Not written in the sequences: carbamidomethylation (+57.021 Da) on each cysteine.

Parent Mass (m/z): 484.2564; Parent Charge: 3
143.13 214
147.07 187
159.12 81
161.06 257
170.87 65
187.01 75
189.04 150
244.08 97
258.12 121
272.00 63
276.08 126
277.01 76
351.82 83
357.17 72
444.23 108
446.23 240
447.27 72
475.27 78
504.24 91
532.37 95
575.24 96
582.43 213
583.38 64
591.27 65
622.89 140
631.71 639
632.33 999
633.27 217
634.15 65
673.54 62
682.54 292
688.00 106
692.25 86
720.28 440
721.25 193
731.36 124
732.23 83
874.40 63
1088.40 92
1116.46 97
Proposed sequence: STVRFEVGEGLEK - high
PTMs: none | Mass error: +0.7 ppm | Explained intensity: 77% | Bond coverage: 11 of 12 | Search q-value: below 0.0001 | From protein: Elongation factor Ts (tsf, D6GRY0) | Species: Filifactor alocis | Precursor neutral mass: 1449.747 Da | Residues whose order the peaks leave open: G10-L11
Annotated peaks: 147.07: y1 | 276.08: y2 | 446.23: y4 | 575.24: y5 | 632.33: y6 | 731.36: y7 | 504.24: y9^2 | 582.43: y10^2 | 631.71: y11^2 | 682.54: y12^2 | 189.04: b2 | 444.23: b4 | 591.27: b5 | 720.28: b6 | 258.12: y2-H2O | 357.17: y7-H2O^2 | 622.89: y11-H2O^2 | 673.54: y12-H2O^2 | 351.82: b6-H2O^2 | 161.06: a2 | 447.27: y4+i | 633.27: y6+i | 721.25: b6+i

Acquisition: Sample: Filifactor alocis. The sample: material: cells; medium: fastidious anaerobe agar; time: 3 days; extract: tryptic digest (PreOmics iST). Enzyme: trypsin. Measured on Orbitrap Fusion (HCD). The fragment scans are low resolution (about ±0.5 m/z).